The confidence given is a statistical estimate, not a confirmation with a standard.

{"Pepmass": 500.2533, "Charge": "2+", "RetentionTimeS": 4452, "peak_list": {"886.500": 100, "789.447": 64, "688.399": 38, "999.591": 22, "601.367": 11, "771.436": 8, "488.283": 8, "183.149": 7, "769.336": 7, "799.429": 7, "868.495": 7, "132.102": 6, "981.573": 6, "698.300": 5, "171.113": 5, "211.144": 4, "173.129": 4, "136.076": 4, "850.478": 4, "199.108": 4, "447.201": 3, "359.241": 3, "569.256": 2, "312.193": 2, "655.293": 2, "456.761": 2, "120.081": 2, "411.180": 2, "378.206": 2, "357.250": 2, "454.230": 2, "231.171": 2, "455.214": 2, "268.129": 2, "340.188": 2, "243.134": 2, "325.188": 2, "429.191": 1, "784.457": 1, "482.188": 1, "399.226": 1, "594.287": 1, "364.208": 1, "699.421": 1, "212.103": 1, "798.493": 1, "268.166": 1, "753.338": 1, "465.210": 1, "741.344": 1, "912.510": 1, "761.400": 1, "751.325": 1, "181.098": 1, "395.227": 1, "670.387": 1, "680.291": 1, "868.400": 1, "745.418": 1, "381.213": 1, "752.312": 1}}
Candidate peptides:
1. NPIEDEAVI [highly likely]
PTMs: none; Molecular formula: C43H70N10O17; Calculated mass: 998.4920 Da; Mass error: +0.0 ppm; Intensity explained: 9%; Cleavages seen: 7 of 8; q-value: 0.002; Protein: RNA cytosine C(5)-methyltransferase NSUN2 (NSUN2, Q08J23); Protein positions: 324-332; Order taken from the database: N1-P2
Peak labels:
- b(7), 769.336
- y(1), 132.102
- b(6), 698.300
- b(5), 569.256
- b(4), 454.230
- y(2), 231.171
- b(3), 325.188
- b(2), 212.103
- a(7), 741.344
- b(7)-H2O, 751.325
- b(6)-H2O, 680.291
- b(8), 868.400
- b(7)-NH3, 752.312
Likely co-fragmented peptide: LPTSLERAL/2 at m/z 500.30, with b(2) 211.144, b(3) 312.193, y(3) 359.241, b(4) 399.226, y(4) 488.283, y(5) 601.367, y(6) 688.399, y(7) 789.447, b(8) 868.495, y(8) 886.500

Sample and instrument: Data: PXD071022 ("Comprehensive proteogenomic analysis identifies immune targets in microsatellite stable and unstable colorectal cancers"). Taxonomy: Homo sapiens. Conditions of this sample: material: primary tumor tissue (rectum); clinical group: rectum adenocarcinoma; extract: HLA class I peptides (W6/32 immunoprecipitation). Protease digestion: not performed. MS used: Orbitrap Ascend.